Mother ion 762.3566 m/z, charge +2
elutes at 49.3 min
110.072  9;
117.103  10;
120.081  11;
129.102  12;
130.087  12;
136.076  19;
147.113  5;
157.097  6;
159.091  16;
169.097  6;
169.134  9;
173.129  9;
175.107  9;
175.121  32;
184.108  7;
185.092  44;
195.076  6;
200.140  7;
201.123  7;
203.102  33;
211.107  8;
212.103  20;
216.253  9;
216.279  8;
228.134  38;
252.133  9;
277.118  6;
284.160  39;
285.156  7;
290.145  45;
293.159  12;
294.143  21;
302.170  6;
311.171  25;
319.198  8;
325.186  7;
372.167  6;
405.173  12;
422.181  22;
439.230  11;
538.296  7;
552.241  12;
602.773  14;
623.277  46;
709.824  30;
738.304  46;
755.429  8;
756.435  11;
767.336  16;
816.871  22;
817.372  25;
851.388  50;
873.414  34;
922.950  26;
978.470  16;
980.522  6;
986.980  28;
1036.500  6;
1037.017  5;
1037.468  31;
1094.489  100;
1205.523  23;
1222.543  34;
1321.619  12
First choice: TTVQGWLDAFDDR
Estimated confidence: secure
Formula: C67H98N18O23
Calculated monoisotopic mass: 1522.7052 Da
Error: -4.3 ppm
Bonds covered: 11 of 12
Neutral mass: 1522.699 Da
Identified fragments:
175.121 → y1
290.145 → y2
405.173 → y3
552.241 → y4
623.277 → y5
738.304 → y6
851.388 → y7
1037.468 → y8
1094.489 → y9
1222.543 → y10
1321.619 → y11
203.102 → b2
302.170 → b3
1205.523 → y10-NH3
602.773 → y10-H2O(2+)
185.092 → b2-H2O
284.160 → b3-H2O
175.107 → a2
173.129 → TV-CO internal
200.140 → VQ-CO internal
201.123 → TV internal
228.134 → VQ internal
285.156 → VQG internal
372.167 → QGW internal
120.081 → imm F
159.091 → imm W

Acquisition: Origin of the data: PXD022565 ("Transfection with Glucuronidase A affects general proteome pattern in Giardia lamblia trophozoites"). The sample originates from Giardia duodenalis assemblage B. Cleavage enzyme: trypsin. Acquisition details: instrument Q Exactive HF, fragmentation HCD.